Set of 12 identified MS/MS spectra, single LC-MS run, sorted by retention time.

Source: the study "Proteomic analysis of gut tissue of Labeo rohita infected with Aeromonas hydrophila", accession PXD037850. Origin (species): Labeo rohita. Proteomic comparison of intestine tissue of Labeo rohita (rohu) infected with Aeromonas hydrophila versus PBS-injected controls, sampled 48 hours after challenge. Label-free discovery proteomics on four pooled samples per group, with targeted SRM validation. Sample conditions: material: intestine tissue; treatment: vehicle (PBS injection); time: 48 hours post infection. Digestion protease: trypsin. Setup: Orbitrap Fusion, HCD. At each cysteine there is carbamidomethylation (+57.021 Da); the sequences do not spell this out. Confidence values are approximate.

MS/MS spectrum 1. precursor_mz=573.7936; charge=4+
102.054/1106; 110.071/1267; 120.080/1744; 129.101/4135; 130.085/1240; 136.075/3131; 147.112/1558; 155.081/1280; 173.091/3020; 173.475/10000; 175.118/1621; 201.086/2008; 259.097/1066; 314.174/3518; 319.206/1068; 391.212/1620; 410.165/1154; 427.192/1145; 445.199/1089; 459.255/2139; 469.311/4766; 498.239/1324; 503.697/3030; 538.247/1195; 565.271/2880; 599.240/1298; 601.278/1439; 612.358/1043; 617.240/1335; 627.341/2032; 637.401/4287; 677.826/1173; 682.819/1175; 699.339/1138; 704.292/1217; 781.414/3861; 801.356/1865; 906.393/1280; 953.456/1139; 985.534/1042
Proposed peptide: AEPSHHAAPPPSQGYQPAPPKK, probable
Formula: C103H154N30O30
Annotation: 469.311 -> y4; 637.401 -> y6; 129.101 -> y1-H2O; 136.075 -> immonium Y; 173.091 -> a2; 201.086 -> b2; 801.356 -> b8; 147.112 -> y1; 601.278 -> internal-PSHHAA; 498.239 -> b10 2+; 110.071 -> immonium H; 130.085 -> y1-NH3; 682.819 -> b14 2+; 102.054 -> immonium E; 319.206 -> y6 2+; 985.534 -> y9

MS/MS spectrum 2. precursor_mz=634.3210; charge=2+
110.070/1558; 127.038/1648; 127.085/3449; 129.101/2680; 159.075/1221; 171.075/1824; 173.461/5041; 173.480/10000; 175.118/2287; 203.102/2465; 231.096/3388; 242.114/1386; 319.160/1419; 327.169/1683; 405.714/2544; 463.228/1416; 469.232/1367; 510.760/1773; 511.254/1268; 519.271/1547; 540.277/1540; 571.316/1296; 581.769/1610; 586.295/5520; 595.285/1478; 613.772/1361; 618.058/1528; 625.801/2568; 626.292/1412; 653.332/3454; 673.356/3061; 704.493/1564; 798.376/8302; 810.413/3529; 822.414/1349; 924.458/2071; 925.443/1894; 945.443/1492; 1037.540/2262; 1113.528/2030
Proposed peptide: TELNHQELQR, secure
Formula: C52H86N18O19
Annotation: 810.413 -> y6; 231.096 -> b2; 673.356 -> y5; 625.801 -> precursor-NH3 2+; 405.714 -> y6 2+; 203.102 -> a2; 175.118 -> y1; 1037.540 -> y8; 924.458 -> y7; 510.760 -> y8-NH3 2+; 110.070 -> immonium H; 519.271 -> y8 2+; 595.285 -> b5

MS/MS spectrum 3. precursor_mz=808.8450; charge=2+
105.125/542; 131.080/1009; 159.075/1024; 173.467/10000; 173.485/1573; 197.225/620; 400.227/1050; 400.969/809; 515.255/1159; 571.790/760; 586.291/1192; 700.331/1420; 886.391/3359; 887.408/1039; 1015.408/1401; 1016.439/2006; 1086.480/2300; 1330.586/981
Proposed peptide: SAEGGEAEGENADGAPR, probable
Formula: C62H97N21O30 | Source protein: AT-hook motif nuclear-localized protein 10 (H4Q32_006396, A0ABQ8LRH3) | Taxon: Labeo rohita
Annotation: 886.391 -> y9; 1086.480 -> y11; 700.331 -> y7; 586.291 -> y6; 515.255 -> y5; 400.227 -> y4; 159.075 -> b2; 131.080 -> a2

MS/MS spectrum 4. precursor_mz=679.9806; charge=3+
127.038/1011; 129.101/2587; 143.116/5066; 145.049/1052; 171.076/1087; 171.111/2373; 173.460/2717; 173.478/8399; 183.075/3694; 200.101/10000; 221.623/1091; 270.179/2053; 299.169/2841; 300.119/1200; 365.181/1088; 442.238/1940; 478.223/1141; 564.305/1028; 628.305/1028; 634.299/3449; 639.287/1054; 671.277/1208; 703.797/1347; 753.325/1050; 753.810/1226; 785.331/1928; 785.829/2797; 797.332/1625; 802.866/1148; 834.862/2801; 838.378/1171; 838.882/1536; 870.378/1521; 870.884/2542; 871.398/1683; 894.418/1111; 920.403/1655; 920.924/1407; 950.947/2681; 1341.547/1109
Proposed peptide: AQVAVVEGDDEKSSEEAM[Oxidation]K, probable
Formula: C82H136N22O36S
Annotation: 200.101 -> b2; 183.075 -> b2-NH3; 299.169 -> b3; 834.862 -> y15 2+; 785.829 -> y14 2+ isotope; 129.101 -> y1-H2O; 870.884 -> y16 2+ isotope; 270.179 -> internal-VAV; 785.331 -> y14 2+; 797.332 -> y7; 838.882 -> y16-CH4SO 2+ isotope; 870.378 -> y16 2+; 671.277 -> y12 2+; 838.378 -> y16-CH4SO 2+; 802.866 -> y15-CH4SO 2+; 1341.547 -> y12; 365.181 -> y3; 753.325 -> y14-CH4SO 2+

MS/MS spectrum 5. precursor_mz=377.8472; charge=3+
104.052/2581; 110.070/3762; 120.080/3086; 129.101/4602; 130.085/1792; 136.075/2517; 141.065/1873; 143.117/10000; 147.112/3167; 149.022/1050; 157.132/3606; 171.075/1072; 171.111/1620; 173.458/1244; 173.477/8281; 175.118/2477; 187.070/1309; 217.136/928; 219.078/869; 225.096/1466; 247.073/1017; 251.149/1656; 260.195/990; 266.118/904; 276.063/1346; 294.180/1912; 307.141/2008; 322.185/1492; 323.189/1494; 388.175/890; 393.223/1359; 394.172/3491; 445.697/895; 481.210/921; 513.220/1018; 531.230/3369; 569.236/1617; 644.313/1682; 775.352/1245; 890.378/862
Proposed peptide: AVADMLHSCK, secure
Formula: C46H78N14O15S2
Annotation: 143.117 -> a2; 129.101 -> y1-H2O; 110.070 -> immonium H; 394.172 -> y3; 531.230 -> y4; 147.112 -> y1; 104.052 -> immonium M; 307.141 -> y2; 130.085 -> y1-NH3; 644.313 -> y5; 251.149 -> internal-LH; 171.111 -> b2; 225.096 -> internal-HS; 187.070 -> internal-AD; 775.352 -> y6; 513.220 -> y4-H2O; 247.073 -> internal-DM; 481.210 -> y8 2+; 266.118 -> y4 2+; 445.697 -> y7 2+; 219.078 -> internal-DM-CO; 890.378 -> y7

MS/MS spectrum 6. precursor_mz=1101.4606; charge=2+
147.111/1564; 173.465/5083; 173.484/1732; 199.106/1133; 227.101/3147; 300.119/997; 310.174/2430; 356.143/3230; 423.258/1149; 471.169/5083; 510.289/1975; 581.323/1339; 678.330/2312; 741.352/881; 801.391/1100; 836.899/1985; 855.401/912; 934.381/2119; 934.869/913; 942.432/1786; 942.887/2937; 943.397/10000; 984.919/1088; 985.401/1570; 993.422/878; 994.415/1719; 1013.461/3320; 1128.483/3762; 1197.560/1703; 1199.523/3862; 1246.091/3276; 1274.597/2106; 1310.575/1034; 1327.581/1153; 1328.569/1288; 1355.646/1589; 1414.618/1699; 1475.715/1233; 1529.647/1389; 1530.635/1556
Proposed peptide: ESTPEEDSQADASNCASLYK, secure
Formula: C88H136N24O40S
Annotation: 471.169 -> internal-PEED; 1199.523 -> y11; 1128.483 -> y10; 1013.461 -> y9; 356.143 -> internal-PEE; 227.101 -> internal-PE; 942.887 -> y17 2+; 310.174 -> y2; 934.381 -> y17-NH3 2+; 510.289 -> y4; 942.432 -> y8; 1414.618 -> y13; 147.111 -> y1; 1529.647 -> y14; 581.323 -> y5; 1327.581 -> y12; 423.258 -> y3; 199.106 -> internal-TP; 1310.575 -> y12-NH3; 300.119 -> b3-H2O; 855.401 -> y7; 741.352 -> y6; 993.422 -> y18 2+

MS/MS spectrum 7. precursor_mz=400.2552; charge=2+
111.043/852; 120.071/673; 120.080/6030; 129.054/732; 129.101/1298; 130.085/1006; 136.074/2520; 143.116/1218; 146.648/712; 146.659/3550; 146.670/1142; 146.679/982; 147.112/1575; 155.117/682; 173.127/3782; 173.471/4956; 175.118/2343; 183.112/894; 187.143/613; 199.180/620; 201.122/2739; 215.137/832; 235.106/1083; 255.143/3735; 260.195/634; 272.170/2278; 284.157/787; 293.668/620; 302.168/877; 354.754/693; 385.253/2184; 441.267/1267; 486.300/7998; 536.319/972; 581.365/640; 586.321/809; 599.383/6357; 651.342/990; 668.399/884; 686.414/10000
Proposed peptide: LSLTLPR, secure
Formula: C36H66N10O10
Annotation: 686.414 -> y6; 486.300 -> y4; 599.383 -> y5; 173.127 -> a2; 255.143 -> y2-NH3; 201.122 -> b2; 175.118 -> y1; 272.170 -> y2; 385.253 -> y3; 183.112 -> b2-H2O; 668.399 -> y6-H2O; 302.168 -> internal-SLT; 215.137 -> internal-LT; 284.157 -> internal-SLT-H2O; 187.143 -> internal-LT-CO

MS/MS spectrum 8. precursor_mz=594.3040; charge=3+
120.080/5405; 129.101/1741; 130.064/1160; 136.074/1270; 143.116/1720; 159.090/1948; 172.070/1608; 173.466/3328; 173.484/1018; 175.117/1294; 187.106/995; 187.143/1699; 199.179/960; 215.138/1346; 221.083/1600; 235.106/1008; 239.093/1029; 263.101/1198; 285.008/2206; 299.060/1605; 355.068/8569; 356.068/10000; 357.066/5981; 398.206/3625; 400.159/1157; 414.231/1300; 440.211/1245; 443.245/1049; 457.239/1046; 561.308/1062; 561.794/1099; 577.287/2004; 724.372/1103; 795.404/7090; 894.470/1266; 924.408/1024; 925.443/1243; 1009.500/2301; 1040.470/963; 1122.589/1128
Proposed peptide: GNSWTLIDVPGHESLR, probable
Formula: C78H121N23O25
Annotation: 795.404 -> y7; 398.206 -> y7 2+; 1009.500 -> y9; 159.090 -> immonium W; 172.070 -> b2; 175.117 -> y1; 894.470 -> y8; 1122.589 -> y10; 561.794 -> y10 2+; 443.245 -> internal-TLID

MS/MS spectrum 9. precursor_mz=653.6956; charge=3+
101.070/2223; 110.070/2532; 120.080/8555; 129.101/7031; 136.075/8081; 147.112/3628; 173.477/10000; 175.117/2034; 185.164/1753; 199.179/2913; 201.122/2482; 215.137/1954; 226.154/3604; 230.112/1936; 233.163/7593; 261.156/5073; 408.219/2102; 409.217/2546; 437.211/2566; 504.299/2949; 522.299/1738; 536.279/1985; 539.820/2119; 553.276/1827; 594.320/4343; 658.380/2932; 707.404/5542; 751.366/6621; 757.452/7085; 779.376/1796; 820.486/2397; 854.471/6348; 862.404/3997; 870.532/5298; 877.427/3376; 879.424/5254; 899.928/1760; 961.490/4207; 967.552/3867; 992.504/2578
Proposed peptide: FLPKPAAELLQSQQFNK, secure
Formula: C91H143N23O25 | Source protein: Fatty acyl-hydrolase medium chain-like isoform X4 (ROHU_025185, A0A498MTB8) | Taxon: Labeo rohita
Annotation: 120.080 -> immonium F; 233.163 -> a2; 129.101 -> y1-H2O; 751.366 -> y6; 854.471 -> b8; 879.424 -> y7; 261.156 -> b2; 594.320 -> internal-PKPAAE; 862.404 -> y7-NH3; 967.552 -> b9; 147.112 -> y1; 992.504 -> y8; 101.070 -> immonium Q; 408.219 -> y3; 536.279 -> y4

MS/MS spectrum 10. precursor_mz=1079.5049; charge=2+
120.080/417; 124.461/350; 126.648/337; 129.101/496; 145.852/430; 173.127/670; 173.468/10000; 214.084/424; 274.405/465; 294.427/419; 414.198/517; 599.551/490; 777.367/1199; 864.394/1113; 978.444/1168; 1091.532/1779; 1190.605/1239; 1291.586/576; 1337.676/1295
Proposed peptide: YDPSTQEFVLNSPDFEAAK, probable
Formula: C97H140N22O34
Annotation: 1091.532 -> y10; 1337.676 -> y12; 1190.605 -> y11; 777.367 -> y7; 978.444 -> y9; 864.394 -> y8; 414.198 -> internal-PSTQ; 129.101 -> y1-H2O; 120.080 -> immonium F

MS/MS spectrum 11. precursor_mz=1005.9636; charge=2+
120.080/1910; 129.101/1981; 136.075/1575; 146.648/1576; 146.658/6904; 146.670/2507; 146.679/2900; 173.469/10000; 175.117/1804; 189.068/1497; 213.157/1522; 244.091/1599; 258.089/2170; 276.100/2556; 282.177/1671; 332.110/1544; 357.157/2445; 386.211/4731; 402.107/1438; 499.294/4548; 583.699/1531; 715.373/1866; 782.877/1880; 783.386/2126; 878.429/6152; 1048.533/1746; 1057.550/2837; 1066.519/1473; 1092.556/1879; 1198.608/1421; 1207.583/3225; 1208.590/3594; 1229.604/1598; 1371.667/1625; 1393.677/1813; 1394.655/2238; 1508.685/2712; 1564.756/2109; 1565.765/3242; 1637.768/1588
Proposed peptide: GMSVQDWDTIYTDLPNR, secure
Formula: C87H131N23O30S
Annotation: 878.429 -> y7; 386.211 -> y3; 499.294 -> y4; 1208.590 -> y10 isotope; 1207.583 -> y10; 1508.685 -> y12; 276.100 -> b3; 357.157 -> b4-H2O; 258.089 -> b3-H2O; 1092.556 -> y9; 715.373 -> y6; 1393.677 -> y11; 175.117 -> y1; 136.075 -> immonium Y; 189.068 -> b2

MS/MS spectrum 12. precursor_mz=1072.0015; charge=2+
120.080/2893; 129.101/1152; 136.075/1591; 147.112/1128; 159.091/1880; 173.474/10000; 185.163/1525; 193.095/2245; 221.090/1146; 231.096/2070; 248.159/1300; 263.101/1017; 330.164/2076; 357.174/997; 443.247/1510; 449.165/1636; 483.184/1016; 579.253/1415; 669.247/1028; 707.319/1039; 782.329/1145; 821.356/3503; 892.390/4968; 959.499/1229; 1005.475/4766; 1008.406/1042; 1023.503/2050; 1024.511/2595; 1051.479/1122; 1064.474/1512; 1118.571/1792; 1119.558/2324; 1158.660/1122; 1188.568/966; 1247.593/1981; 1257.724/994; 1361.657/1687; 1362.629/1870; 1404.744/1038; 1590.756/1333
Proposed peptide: GYFDADLNEILANQTDDTK, probable
Formula: C92H139N23O36 | Source protein: Epiplakin-like protein (ROHU_003980, A0A498NQT4) | Taxon: Labeo rohita
Annotation: 892.390 -> y8; 1005.475 -> y9; 821.356 -> y7; 120.080 -> immonium F; 193.095 -> a2; 1247.593 -> y11; 1118.571 -> y10; 1361.657 -> y12; 449.165 -> internal-FDAD; 136.075 -> immonium Y; 579.253 -> y5; 248.159 -> y2; 129.101 -> y1-H2O; 221.090 -> b2; 782.329 -> b7; 147.112 -> y1; 707.319 -> y6; 669.247 -> b6; 263.101 -> internal-FD; 483.184 -> b4; 357.174 -> internal-LNE